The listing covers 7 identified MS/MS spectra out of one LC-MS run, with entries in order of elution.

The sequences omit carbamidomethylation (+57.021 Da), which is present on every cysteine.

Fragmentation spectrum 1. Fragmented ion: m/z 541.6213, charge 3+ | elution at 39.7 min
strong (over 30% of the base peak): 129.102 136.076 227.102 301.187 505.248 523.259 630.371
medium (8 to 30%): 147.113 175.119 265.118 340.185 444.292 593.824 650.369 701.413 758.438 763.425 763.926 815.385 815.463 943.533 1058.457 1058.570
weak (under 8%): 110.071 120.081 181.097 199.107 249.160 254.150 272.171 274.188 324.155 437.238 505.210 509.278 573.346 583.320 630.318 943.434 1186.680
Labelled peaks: y1 175.119 | y2 274.188 | b3 324.155 | b4 437.238 | y4 444.292
Assignment: PPEIKDQGGAGEGLVR [90%]
PTMs: none
Chemical formula: C69H115N21O24
Calculated mass: 1621.8424 Da

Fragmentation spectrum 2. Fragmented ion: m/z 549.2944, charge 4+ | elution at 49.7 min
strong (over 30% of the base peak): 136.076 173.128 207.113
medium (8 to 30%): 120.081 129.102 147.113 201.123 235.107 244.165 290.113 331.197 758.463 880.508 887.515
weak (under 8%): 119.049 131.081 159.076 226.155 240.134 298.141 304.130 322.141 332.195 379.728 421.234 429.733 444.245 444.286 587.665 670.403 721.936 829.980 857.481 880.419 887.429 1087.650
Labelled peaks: y1-H2O 129.102 | AS-CO internal 131.081 | Y immonium 136.076 | y1 147.113 | AS internal 159.076 | SL-CO internal 173.128 | SL internal 201.123 | a2 207.113 | y2-H2O 226.155 | b2 235.107 | y2 244.165 | b3-H2O 304.130 | b3 322.141 | y3 331.197 | y7++ 379.728 | y8++ 444.245 | y4 444.286
Assignment: YASLTSEKVQSLEGEKLSPK [90%]
PTMs: none
Chemical formula: C96H160N24O34
Calculated mass: 2193.1529 Da

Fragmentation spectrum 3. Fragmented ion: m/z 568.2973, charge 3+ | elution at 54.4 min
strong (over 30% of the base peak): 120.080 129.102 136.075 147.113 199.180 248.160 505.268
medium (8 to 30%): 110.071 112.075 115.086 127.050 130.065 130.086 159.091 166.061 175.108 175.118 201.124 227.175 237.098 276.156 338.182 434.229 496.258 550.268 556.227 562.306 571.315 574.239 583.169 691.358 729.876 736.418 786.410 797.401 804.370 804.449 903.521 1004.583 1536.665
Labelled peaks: H immonium 110.071 | y1-H2O 129.102 | y1-NH3 130.086 | y1 147.113 | W immonium 159.091 | a2 199.180 | LS internal 201.124 | b2 227.175 | y2 248.160 | HTV internal 338.182 | y4 434.229 | y5 505.268 | parent-H2O+++ 562.306 | y10++ 571.315 | y7-H2O 786.410
Assignment: LLSTM(ox)HTVLWAGETK [90%]
PTMs: oxidation on M5
Chemical formula: C76H123N19O23S
Calculated mass: 1701.8760 Da

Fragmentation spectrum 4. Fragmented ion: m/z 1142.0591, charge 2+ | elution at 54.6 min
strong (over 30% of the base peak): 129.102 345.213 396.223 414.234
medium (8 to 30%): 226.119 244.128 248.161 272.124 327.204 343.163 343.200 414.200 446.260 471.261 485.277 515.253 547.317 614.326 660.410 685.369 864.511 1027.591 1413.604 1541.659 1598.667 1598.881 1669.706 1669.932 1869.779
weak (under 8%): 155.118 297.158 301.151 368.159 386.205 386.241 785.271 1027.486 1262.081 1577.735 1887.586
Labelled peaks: y1-H2O 129.102 | DK internal 244.128 | y2 248.161 | AAE internal 272.124 | y3-H2O 327.204 | AAEA internal 343.163 | b3 343.200 | y3 345.213 | DKAA internal 386.205 | a4 386.241 | b4-H2O 396.223 | b4 414.234 | y4 446.260 | b5 485.277 | y5 547.317 | b6 614.326
Assignment: VDKAAEAGGAEEQYGFLTTPTK [90%]
PTMs: none
Chemical formula: C100H155N25O36
Calculated mass: 2282.1067 Da

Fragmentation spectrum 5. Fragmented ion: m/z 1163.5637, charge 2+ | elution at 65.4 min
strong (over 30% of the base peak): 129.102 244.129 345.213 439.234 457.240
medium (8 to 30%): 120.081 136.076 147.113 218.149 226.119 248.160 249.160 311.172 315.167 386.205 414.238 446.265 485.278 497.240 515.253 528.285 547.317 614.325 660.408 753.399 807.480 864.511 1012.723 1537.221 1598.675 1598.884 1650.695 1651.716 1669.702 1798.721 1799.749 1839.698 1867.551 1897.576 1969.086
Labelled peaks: F immonium 120.081 | y1-H2O 129.102 | Y immonium 136.076 | y1 147.113 | y2 248.160 | DKA internal 315.167 | y3 345.213 | b3 386.205 | b4-H2O 439.234 | y4 446.265 | b4 457.240 | b5 528.285 | y5 547.317
Assignment: (carb)-VDKAAEAGGAEEQYGFLTTPTK [90%]
PTMs: carbamylation on the N-terminus
Chemical formula: C101H156N26O37
Calculated mass: 2325.1125 Da

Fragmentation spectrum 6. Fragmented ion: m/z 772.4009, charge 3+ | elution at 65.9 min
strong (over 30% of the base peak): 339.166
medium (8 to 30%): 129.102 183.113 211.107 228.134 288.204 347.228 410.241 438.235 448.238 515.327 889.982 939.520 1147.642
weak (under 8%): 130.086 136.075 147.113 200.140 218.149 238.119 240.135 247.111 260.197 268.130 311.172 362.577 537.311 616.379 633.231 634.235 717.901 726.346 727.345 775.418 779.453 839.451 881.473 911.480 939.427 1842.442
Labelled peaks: y1-H2O 129.102 | y1-NH3 130.086 | Y immonium 136.075 | y1 147.113 | a2 183.113 | VQ-CO internal 200.140 | b2 211.107 | VQ internal 228.134 | y2 260.197 | a3 311.172 | b3 339.166 | y3 347.228 | a4 410.241 | b4 438.235
Assignment: (pyro)-QVQVVTQDEREQLYTPASLK [90%]
PTMs: cyclisation to pyroglutamate on the N-terminus
Chemical formula: C101H163N27O35
Calculated mass: 2314.1805 Da

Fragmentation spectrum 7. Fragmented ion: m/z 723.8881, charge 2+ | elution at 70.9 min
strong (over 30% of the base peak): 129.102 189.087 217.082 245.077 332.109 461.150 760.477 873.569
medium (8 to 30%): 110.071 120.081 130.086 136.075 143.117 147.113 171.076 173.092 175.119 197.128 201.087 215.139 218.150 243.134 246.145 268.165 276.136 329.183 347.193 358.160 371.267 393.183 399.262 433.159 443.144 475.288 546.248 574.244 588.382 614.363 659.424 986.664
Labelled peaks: y1-H2O 129.102 | y1-NH3 130.086 | y1 147.113 | a2 189.087 | b2 217.082 | y2 218.150 | y3-H2O 329.183 | b3 332.109 | y3 347.193 | DEL internal 358.160 | LITA internal 399.262 | a4 433.159 | b4-H2O 443.144 | b4 461.150 | y4 475.288
Assignment: SEDELITAIKEAK [99%]
PTMs: none
Chemical formula: C62H107N15O24
Calculated mass: 1445.7613 Da

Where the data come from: The sample originates from Homo sapiens. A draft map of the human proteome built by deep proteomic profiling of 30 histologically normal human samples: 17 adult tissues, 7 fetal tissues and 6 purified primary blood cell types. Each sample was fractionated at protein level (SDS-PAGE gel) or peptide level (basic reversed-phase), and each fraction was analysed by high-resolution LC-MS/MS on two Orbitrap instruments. Which fragmentation method? HCD.